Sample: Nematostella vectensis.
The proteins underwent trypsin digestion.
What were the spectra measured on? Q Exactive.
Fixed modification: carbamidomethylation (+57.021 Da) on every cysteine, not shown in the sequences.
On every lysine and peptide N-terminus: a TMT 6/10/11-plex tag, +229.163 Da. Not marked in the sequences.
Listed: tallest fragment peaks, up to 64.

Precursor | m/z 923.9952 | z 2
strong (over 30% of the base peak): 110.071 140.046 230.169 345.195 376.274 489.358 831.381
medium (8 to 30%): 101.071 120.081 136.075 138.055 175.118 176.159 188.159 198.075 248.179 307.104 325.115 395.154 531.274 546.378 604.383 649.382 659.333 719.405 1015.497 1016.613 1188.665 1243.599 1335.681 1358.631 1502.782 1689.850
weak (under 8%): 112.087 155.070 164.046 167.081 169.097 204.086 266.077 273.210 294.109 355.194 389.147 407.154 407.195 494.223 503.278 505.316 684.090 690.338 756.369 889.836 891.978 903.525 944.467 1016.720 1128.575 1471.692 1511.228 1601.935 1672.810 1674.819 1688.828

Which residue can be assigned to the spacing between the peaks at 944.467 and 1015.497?
A difference of 71.030 is observed; it matches alanine (A), residue mass 71.037.

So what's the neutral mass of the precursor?
1845.976 Da [(m/z − 1.00728) × 2].

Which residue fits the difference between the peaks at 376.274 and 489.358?
The gap is 113.084, which matches leucine or isoleucine (L/I), residue mass 113.084.

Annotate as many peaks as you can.
y1 376.274 | y2 489.358 | y3 604.383 | y4 719.405 | y6 903.525 | y7 1016.613 | y9 1188.665 | y11 1502.782 | b1 345.195 | b2 531.274 | b3 659.333 | b5 831.381 | b6 944.467 | b7 1015.497 | b8 1128.575 | b9 1243.599 | b10 1358.631 | b11 1471.692 | a2 503.278 | imm. Q 101.071 | intact tag 230.169

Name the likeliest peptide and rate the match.
DWQGDIAIDDIK
Confidence in the match: 0.90